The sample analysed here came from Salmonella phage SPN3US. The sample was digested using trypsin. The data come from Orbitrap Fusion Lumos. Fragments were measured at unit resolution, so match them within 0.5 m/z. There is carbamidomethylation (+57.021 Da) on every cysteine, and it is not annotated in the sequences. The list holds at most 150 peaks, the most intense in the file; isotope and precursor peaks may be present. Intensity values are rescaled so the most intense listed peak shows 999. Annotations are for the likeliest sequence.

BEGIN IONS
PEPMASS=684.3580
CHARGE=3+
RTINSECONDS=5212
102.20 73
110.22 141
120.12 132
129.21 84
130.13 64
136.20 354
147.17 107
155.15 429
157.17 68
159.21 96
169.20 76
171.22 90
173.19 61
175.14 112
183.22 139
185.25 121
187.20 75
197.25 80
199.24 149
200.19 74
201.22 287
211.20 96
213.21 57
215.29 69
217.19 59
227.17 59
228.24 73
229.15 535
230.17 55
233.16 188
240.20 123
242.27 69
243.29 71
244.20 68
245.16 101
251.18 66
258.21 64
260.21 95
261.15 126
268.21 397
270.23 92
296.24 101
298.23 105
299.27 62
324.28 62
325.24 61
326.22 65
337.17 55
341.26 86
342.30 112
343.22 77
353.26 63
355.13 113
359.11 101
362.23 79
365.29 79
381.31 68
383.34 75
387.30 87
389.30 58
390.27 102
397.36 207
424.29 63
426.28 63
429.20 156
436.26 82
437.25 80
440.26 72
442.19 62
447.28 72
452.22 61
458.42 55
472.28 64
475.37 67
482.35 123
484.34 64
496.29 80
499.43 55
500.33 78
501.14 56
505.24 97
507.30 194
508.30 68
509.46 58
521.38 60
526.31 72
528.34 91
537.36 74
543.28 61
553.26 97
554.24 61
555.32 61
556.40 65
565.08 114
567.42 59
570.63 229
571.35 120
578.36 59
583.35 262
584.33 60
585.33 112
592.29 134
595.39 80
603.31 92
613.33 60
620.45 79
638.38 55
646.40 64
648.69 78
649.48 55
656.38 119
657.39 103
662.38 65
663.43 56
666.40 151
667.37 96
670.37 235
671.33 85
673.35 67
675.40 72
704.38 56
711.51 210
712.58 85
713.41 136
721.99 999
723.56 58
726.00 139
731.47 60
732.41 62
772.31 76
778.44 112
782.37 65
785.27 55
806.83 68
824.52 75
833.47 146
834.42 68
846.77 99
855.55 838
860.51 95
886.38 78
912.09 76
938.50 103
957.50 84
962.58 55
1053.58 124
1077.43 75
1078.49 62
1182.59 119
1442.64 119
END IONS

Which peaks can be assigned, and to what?
147.17 → y1
260.21 → y2
397.36 → y3
199.24 → y3(2+)
583.35 → y4
711.51 → y5
824.52 → y6
938.50 → y7
1053.58 → y8
1182.59 → y9
673.35 → y10(2+)
1442.64 → y11
721.99 → y11(2+)
778.44 → y12(2+)
855.55 → y14(2+)
912.09 → y15(2+)
229.15 → b2
342.30 → b3
496.29 → b5
129.21 → y1-H2O
211.20 → b2-H2O
324.28 → b3-H2O
726.00 → b13-H2O(2+)
201.22 → a2
110.22 → H immonium
136.20 → Y immonium
159.21 → W immonium
584.33 → y4 M+1
712.58 → y5 M+1

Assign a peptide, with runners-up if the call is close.
LDIPGLPYEDNLQWHIK [99%]

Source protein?
T4-like DNA polymerase (SPN3US_0044, G5DED7), residues 367 to 383.